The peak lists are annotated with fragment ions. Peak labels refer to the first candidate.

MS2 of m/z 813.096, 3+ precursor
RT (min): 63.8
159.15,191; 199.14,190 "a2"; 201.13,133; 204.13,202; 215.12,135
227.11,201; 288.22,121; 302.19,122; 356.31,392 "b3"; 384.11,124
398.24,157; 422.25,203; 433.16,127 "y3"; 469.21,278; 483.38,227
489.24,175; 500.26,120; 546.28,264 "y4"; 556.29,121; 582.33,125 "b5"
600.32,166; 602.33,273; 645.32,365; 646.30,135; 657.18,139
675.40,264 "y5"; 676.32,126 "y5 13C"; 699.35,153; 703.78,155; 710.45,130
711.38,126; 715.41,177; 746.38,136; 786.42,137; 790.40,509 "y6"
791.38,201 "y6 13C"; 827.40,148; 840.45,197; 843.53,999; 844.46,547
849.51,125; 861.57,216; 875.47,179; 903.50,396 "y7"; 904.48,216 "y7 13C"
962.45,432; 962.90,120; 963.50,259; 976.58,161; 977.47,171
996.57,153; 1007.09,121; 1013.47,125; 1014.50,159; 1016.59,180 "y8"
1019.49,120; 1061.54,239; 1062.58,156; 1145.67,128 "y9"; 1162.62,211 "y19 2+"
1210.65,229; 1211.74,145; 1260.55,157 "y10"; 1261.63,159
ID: LIELLPQEQIDELIDEIEER (99%)
Modified residues: none
Explained intensity: 26%
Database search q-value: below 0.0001
Protein match: Exosome protein (Nmar_1513, A9A4V5)
Location: 68-87
Protein's organism: Nitrosopumilus maritimus
Neutral mass: 2436.266 Da

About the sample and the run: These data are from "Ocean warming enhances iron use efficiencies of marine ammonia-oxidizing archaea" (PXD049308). Taxonomy: Nitrosopumilus maritimus SCM1. Conditions of this sample: strain: SCM1; material: whole cells; medium: trace metal clean medium with 1 mM ammonia. The digesting enzyme was trypsin. The peptides were measured on Orbitrap Fusion. Fragment m/z values are accurate only to about 0.5.